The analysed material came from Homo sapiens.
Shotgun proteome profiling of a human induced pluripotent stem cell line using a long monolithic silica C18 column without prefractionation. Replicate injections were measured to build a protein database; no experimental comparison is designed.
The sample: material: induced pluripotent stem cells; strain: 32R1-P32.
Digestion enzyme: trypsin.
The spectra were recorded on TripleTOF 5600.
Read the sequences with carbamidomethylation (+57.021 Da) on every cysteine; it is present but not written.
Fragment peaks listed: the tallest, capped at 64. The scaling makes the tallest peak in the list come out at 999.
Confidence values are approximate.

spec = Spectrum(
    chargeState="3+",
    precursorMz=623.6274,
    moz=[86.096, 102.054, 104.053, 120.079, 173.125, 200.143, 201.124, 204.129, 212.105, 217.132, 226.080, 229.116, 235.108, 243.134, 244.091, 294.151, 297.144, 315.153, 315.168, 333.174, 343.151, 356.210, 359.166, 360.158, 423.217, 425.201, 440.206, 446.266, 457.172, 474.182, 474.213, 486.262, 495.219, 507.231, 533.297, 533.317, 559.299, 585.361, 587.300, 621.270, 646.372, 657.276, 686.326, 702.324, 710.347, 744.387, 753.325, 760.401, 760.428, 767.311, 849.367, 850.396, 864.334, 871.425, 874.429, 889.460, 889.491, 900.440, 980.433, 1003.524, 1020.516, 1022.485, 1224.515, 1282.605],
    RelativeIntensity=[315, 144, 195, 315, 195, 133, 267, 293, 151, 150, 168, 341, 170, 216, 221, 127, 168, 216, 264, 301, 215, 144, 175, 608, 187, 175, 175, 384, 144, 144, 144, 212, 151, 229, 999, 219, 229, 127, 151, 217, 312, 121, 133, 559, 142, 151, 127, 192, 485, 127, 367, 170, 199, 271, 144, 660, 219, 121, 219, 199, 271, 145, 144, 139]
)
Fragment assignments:
  333.174 y3 +EGK
  446.266 y4 +L
  533.297 y5 +S
  646.372 y6 +I
  760.428 y7 +N
  889.460 y8 +E
  1020.516 y9 +M
  1282.605 y11 +DF
  229.116 b2 +VE
  440.206 b4 +NP
  849.367 b7 +FDF
  980.433 b8 +M
  201.124 a2
  315.168 a3
  212.105 int(NP)
  243.134 int(LE)
  244.091 int(EN)
  360.158 int(PFD)
  767.311 int(PFDFME)
  86.096 imm. L/I
  102.054 imm. E
  104.053 imm. M
  120.079 imm. F
Proposed peptide: VENPFDFMENISLEGK 0.99
Formula: C83H125N19O28S; Error: -3.1 ppm; Bonds covered: 10 of 15; Species: Homo sapiens; Order not fixed by the main ion series: V1-E2, N3-P4, D6-F7, E14-K16